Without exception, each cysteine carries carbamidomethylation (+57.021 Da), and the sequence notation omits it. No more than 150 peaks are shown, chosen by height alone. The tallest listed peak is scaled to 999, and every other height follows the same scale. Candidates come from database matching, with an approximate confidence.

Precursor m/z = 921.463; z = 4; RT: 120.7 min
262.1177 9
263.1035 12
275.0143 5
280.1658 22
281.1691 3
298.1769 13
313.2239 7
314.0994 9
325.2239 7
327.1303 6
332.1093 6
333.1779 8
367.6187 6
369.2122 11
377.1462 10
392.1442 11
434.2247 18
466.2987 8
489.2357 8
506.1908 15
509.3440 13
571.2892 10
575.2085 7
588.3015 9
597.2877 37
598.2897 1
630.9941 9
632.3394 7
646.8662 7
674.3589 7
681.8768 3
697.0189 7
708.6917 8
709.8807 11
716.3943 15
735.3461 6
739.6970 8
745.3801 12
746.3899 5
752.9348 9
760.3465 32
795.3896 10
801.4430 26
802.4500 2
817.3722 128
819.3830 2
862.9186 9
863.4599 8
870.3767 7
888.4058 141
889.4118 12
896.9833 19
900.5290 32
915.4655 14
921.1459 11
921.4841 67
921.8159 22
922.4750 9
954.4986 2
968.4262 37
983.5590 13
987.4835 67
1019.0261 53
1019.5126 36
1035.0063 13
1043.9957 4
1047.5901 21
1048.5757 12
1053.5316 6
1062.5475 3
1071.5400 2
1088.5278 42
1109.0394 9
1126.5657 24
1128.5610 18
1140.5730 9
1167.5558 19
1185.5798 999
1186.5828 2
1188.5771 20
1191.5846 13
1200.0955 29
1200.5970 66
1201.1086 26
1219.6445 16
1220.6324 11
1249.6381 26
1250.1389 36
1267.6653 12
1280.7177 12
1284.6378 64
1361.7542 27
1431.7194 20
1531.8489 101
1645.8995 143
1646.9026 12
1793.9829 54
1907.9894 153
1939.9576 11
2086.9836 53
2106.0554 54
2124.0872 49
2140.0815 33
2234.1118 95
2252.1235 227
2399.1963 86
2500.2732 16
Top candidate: AIKPVYEVFKDAGINFDESQFVPTVAGYYTDAK (0.99)
Formula: C172H252N38O52
Calculated monoisotopic mass: 3681.8243 Da
Matched intensity: 82%
Bond coverage: 24 of 32
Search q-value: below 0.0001
Order taken from the database: A1-K3, P4-V5, Y6-E7, K10-A12, D31-K33
Peak identities: 262.1177 is NF internal | 263.1035 is FD internal | 280.1658 is VPT-H2O internal | 281.1691 is VPT-H2O internal+i | 298.1769 is VPT internal | 313.2239 is b3 | 314.0994 is DES-H2O internal | 325.2239 is KPV internal | 332.1093 is DES internal | 333.1779 is y3 | 369.2122 is PTVA internal | 377.1462 is NFD internal | 392.1442 is FDE internal | 434.2247 is y4 | 489.2357 is PVYE internal | 506.1908 is NFDE internal | 509.3440 is b5 | 588.3015 is PVYEV internal | 597.2877 is y5 | 598.2897 is y5+i | 708.6917 is b19^3 | 709.8807 is b13^2 | 760.3465 is y6 | 801.4430 is b7 | 802.4500 is b7+i | 817.3722 is y7 | 888.4058 is y8 | 889.4118 is y8+i | 896.9833 is b16^2 | 900.5290 is b8 | 954.4986 is b17^2 | 987.4835 is y9 | 1019.0261 is b18^2 | 1047.5901 is b9 | 1053.5316 is b19-H2O^2 | 1062.5475 is b19^2 | 1088.5278 is y10 | 1126.5657 is b20^2 | 1167.5558 is y11-H2O | 1185.5798 is y11 | 1186.5828 is y11+i | 1191.5846 is b21-NH3^2 | 1200.0955 is b21^2 | 1200.5970 is b21^2+i | 1201.1086 is b21^2+2i | 1249.6381 is b22^2 | 1250.1389 is b22^2+i | 1284.6378 is y12 | 1361.7542 is b12 | 1431.7194 is y13 | 1531.8489 is b14 | 1645.8995 is b15 | 1646.9026 is b15+i | 1907.9894 is b17 | 2106.0554 is b19-H2O | 2124.0872 is b19 | 2234.1118 is b20-H2O | 2252.1235 is b20 | 2399.1963 is b21

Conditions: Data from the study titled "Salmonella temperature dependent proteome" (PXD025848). Sampled organism(s): Salmonella enterica subsp. enterica serovar Typhimurium str. 14028S. The study examines how Salmonella Typhimurium adapts its proteome to growth outside the host, combining nutrient-rich (LB) or minimal (PCN) medium with growth temperatures from 8 °C to 37 °C. Whole-cell lysates of wild-type cultures at late-log phase were analysed by label-free quantification, with three biological replicates per condition. Each lower temperature was compared with 37 °C in the same medium. The sample: strain: 14028s (NCTC 12023); genotype: wild type; material: whole cell lysate; treatment: growth temperature 20 °C; medium: LB medium. The protease here was trypsin. For these measurements the instrument was Q Exactive.